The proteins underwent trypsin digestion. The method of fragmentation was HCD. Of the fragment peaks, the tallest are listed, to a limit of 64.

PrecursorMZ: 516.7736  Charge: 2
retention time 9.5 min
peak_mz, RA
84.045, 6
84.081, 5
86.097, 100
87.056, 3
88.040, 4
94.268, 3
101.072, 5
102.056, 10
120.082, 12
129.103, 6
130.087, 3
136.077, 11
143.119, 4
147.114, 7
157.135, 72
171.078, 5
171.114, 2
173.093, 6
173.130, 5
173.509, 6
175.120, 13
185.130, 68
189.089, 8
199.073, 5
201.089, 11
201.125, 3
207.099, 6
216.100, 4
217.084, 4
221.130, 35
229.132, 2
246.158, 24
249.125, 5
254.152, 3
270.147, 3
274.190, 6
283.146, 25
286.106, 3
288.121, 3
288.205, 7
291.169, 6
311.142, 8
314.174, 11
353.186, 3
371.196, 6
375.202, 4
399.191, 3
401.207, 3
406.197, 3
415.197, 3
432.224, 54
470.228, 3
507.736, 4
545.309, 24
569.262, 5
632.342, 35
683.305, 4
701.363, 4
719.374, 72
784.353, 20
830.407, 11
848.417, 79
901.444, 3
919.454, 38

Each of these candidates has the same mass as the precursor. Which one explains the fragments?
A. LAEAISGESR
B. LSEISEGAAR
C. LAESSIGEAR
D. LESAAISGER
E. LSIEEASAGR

Candidate C.

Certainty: near certain, 99%
Marked peaks:
| m/z | ion |
|---|---|
| 86.097 | Imm-L/I |
| 848.417 | y(8) |
| 719.374 | y(7) |
| 157.135 | a(2) |
| 185.130 | b(2) |
| 432.224 | y(4) |
| 919.454 | y(9) |
| 632.342 | y(6) |
| 545.309 | y(5) |
| 246.158 | y(2) |
| 175.120 | y(1) |
| 201.089 | internal AE |
| 830.407 | y(8)-H2O |
| 314.174 | b(3) |
| 102.056 | Imm-E |
| 189.089 | internal ES-CO |
| 371.196 | internal IGEA |
| 84.045 | Imm-E-H2O |
| 173.093 | internal AE-CO |
| 199.073 | internal ES-H2O |
| 173.130 | internal SI-CO |
| 375.202 | y(3) |
| 217.084 | internal ES |
| 701.363 | y(7)-H2O |
| 143.119 | internal IG-CO |
| 470.228 | b(5)-H2O |
| 201.125 | internal SI |
| 901.444 | y(9)-H2O |
| 288.121 | internal AES |
| 401.207 | b(4) |
| 415.197 | y(4)-NH3 |
| 229.132 | y(2)-NH3 |
| 171.114 | internal IG |